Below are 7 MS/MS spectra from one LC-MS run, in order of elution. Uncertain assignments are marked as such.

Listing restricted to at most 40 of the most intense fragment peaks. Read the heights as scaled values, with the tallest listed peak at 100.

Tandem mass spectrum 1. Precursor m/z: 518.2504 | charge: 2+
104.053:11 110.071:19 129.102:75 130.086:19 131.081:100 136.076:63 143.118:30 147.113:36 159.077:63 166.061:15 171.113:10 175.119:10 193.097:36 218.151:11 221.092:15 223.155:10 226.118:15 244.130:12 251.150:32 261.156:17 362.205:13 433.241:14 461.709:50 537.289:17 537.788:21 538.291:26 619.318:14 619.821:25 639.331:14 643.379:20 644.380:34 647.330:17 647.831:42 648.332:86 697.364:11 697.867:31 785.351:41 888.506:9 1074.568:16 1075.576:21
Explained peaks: 147.113: y1 +K | 218.151: y2 +A | 785.351: y7 | 461.709: y8²⁺ +H | 251.150: b2 +LH | 129.102: y1-H2O | 130.086: y1-NH3 | 223.155: a2 | 104.053: Imm-M | 110.071: Imm-H | 136.076: Imm-Y
Sequence: LHADYSMAK
Conf.: near certain, 99%
Monoisotopic mass: 1034.4855 Da | Matched intensity: 33% | Protein match: Outer membrane protein beta-barrel domain-containing protein (Celly_2292, F0RGC1) | Taxon: Cellulophaga lytica

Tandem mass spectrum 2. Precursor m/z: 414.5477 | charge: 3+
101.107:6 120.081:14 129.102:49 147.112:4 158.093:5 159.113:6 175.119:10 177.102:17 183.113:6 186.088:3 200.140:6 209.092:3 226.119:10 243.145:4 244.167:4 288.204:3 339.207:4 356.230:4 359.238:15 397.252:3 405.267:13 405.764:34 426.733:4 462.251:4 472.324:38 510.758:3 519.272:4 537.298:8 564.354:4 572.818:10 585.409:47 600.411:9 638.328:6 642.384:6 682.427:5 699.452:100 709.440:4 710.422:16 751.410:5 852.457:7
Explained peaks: 147.112: y1 +K | 638.328: y5 | 751.410: y6 +I | 852.457: y7 +T | 426.733: y7²⁺ | 462.251: y8²⁺ +A | 519.272: y9²⁺ +N | 129.102: y1-H2O | 177.102: a2 | 101.107: Imm-K | 120.081: Imm-F
Sequence: GFNATIDRYGK
Conf.: very likely, 90%
Monoisotopic mass: 1240.6200 Da | Matched intensity: 24% | Protein match: Transporter, hydrophobe/amphiphile efflux-1 (HAE1) family (Celly_2348, F0RGW3) | Taxon: Cellulophaga lytica
Looks chimeric with: KNILALR (2+), giving 175.119: y1 | 243.145: b2 | 288.204: y2 | 356.230: b3 | 359.238: y3 | 472.324: y4 | 585.409: y5 | 699.452: y6

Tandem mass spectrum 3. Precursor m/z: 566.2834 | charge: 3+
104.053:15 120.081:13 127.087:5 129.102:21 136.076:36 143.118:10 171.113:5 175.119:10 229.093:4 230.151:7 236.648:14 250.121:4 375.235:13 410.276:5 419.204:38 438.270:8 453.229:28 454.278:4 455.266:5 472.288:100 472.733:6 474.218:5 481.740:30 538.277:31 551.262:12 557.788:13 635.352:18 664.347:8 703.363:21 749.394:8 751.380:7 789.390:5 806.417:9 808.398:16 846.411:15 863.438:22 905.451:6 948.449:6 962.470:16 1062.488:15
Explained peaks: 175.119: y1 +R | 375.235: y3 +TV | 472.288: y4 +P | 236.648: y4²⁺ | 635.352: y5 +Y | 749.394: y6 +N | 806.417: y7 +G | 863.438: y8 +G | 230.151: b2 +TK | 703.363: b7 | 948.449: b10 +MGG | 1062.488: b11 +N | 454.278: y4-H2O | 455.266: y4-NH3 | 789.390: y7-NH3 | 846.411: y8-NH3 | 143.118: LG-CO internal | 171.113: LG internal | 229.093: GGN internal | 104.053: Imm-M | 136.076: Imm-Y
Sequence: TKLGSTDMGGNYPTVR
Conf.: near certain, 98%
Monoisotopic mass: 1695.8250 Da | Matched intensity: 56% | Protein match: DNA topoisomerase (ATP-hydrolyzing) (Celly_2985, F0RCS0) | Taxon: Cellulophaga lytica

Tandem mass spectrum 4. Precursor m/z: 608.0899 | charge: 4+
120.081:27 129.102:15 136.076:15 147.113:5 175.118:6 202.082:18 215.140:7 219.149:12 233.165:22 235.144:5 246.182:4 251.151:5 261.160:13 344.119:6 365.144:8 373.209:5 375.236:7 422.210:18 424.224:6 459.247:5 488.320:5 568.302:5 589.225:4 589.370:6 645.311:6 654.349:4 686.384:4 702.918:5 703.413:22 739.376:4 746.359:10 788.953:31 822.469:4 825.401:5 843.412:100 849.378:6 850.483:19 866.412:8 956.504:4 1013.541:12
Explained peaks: 147.113: y1 +K | 246.182: y2 +V | 568.302: y10²⁺ | 654.349: y17³⁺ | 129.102: y1-H2O | 822.469: b7-H2O | 215.140: a2 | 120.081: Imm-F
Sequence: ELILKQDVQNLGFKDDVVEVK
Conf.: toss-up, 60%
Looks chimeric with: LFYVDNNIPTADFHR (3+), giving 175.118: y1 | 261.160: b2 | 424.224: b3 | 459.247: y3 | 645.311: y5 | 746.359: y6 | 843.412: y7

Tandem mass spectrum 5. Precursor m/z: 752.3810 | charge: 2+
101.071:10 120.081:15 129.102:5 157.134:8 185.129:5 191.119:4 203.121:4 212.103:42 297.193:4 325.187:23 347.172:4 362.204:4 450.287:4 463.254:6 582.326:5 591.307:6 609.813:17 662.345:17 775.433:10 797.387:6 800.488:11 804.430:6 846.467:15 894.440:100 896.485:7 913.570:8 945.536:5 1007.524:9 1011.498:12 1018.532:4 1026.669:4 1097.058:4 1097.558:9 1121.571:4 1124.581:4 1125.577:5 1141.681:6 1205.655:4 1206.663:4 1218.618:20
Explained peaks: 797.387: y7 | 894.440: y8 +P | 1007.524: y9 +I | 1121.571: y10 +N | 1218.618: y11 +P | 609.813: y11²⁺ | 129.102: y1-H2O | 325.187: LPN internal | 120.081: Imm-F
Sequence: DGLPNIPGMDSLFK
Conf.: very likely, 90%
Monoisotopic mass: 1502.7439 Da | Matched intensity: 45% | Protein match: Nucleoid-associated protein Celly_2719 (Celly_2719, F0RAH3) | Taxon: Cellulophaga lytica
Looks chimeric with: AIPILLNEDTDLVALAQTGTGK (3+), giving 185.129: b2 | 362.204: y4 | 463.254: y5 | 591.307: y6 | 662.345: y7 | 775.433: y8 | 846.467: y9 | 945.536: y10

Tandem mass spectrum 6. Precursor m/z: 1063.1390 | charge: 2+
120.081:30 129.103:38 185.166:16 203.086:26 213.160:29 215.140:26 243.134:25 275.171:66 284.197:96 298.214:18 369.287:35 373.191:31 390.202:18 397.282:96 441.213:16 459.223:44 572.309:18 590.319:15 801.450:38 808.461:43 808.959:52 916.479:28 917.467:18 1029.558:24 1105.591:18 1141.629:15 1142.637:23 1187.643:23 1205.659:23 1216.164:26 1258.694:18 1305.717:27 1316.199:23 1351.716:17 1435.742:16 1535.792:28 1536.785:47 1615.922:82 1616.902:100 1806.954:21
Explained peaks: 590.319: y5 | 1187.643: y10 | 1258.694: y11 +A | 1615.922: y14 +PFL | 808.461: y14²⁺ | 213.160: b2 +VL | 284.197: b3 +A | 397.282: b4 +I | 129.103: y1-H2O | 572.309: y5-H2O | 185.166: a2 | 369.287: a4 | 298.214: LAI internal | 120.081: Imm-F | 808.959: y14²⁺ 13C
Sequence: VLAIIPFLANLELKDNITK
Conf.: very likely, 90%
Monoisotopic mass: 2124.2558 Da | Matched intensity: 45% | Protein match: Lipoprotein (Celly_0023, F0RFB6) | Taxon: Cellulophaga lytica

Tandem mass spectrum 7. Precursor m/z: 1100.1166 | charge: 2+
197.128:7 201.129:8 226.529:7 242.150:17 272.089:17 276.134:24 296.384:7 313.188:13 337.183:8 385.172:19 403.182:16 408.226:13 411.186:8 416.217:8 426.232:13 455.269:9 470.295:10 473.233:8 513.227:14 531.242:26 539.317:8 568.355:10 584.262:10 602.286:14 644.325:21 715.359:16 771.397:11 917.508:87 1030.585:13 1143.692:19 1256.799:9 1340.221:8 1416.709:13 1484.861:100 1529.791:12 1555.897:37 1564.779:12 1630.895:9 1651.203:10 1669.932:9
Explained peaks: 917.508: y8 | 1030.585: y9 +I | 1143.692: y10 +L | 1484.861: y13 +PML | 1555.897: y14 +A | 403.182: b4 | 531.242: b5 +Q | 644.325: b6 +I | 715.359: b7 +A | 272.089: b3-H2O | 385.172: b4-H2O | 513.227: b5-H2O | 242.150: IQ internal | 313.188: QIA internal | 416.217: SSIQ internal | 455.269: PMLL internal | 568.355: PMLLI internal
Sequence: DSSIQIAPMLLIPFVENAIK
Conf.: very likely, 90%
Monoisotopic mass: 2198.2021 Da | Matched intensity: 65% | Protein match: Signal transduction histidine kinase, LytS (Celly_2850, F0RBL7) | Taxon: Cellulophaga lytica

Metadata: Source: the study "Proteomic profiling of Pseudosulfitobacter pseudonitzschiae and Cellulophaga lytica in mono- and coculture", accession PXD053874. The study's record names Cellulophaga lytica and Pseudosulfitobacter pseudonitzschiae. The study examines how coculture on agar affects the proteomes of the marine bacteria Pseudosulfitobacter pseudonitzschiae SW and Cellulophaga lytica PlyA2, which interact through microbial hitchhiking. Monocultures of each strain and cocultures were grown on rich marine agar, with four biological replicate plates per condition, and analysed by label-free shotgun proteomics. Experimental condition: material: cells from agar colonies; medium: RMAR agar (1.2% agar). Digest: trypsin. Which instrument and fragmentation? Orbitrap Exploris 480 and HCD.